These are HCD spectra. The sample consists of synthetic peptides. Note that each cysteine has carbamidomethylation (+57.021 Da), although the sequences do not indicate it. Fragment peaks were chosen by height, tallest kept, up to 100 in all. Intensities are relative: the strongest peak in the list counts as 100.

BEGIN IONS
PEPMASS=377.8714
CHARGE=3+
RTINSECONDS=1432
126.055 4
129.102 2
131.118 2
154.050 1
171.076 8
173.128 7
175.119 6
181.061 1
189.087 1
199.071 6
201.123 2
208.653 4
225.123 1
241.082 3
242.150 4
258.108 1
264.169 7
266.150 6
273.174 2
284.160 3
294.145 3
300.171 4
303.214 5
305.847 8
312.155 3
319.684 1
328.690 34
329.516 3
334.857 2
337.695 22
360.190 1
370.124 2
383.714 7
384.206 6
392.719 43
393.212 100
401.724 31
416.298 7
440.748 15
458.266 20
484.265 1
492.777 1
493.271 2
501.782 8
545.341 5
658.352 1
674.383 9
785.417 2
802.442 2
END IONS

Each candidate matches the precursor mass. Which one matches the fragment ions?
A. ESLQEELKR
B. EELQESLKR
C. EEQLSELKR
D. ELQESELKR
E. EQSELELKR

A. Matched b and y ions stand at 12 for A, 5 for B, 7 for C, 7 for D and 8 for E.

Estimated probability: 0.99
Peak assignments: int(SL-CO) = 173.128; y1 = 175.119; a2 = 189.087; b2-H2O = 199.071; int(SL) = 201.123; y3(2+) = 208.653; int(LQ) = 242.150; int(QE) = 258.108; y4-H2O(2+) = 264.169; y4(2+) = 273.174; y2 = 303.214; y7(3+) = 305.847; b3-H2O = 312.155; y5-H2O(2+) = 328.690; y8(3+) = 334.857; y5(2+) = 337.695; y6-H2O(2+) = 392.719; y6-NH3(2+) = 393.212; y6(2+) = 401.724; y3 = 416.298; y7(2+) = 458.266; y8-H2O(2+) = 492.777; y8-NH3(2+) = 493.271; y8(2+) = 501.782; y4 = 545.341; y5 = 674.383; y6-NH3 = 785.417; y6 = 802.442